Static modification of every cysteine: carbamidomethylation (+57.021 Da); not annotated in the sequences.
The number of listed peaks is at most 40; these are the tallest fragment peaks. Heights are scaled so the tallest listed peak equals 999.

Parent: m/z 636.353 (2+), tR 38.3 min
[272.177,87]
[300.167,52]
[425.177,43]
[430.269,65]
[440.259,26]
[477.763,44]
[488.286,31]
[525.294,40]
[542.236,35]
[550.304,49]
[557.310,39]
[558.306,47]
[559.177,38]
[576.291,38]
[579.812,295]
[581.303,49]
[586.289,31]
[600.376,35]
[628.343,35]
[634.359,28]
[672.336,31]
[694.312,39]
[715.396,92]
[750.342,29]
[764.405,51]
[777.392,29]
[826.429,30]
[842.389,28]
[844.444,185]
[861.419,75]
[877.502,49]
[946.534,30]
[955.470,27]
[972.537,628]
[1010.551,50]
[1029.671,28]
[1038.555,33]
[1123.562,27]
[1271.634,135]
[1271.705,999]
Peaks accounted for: 1271.705 = parent, 972.537 = y9, 579.812 = y10²⁺, 844.444 = y8, 715.396 = y7, 272.177 = a2, 430.269 = y4, 300.167 = b2, 477.763 = y9-H2O²⁺, 557.310 = b4, 600.376 = y6, 1038.555 = b9, 672.336 = b5, 826.429 = y8-H2O
First choice: IWKEDIGPVSK
Estimated confidence: 0.50
Also possible: LWKEDIGPVSK, 0.50

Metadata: The material is from Flavobacterium johnsoniae. Conditions of this sample: medium: CYE medium. The proteins had been digested by trypsin. Instrument of acquisition: timsTOF Pro.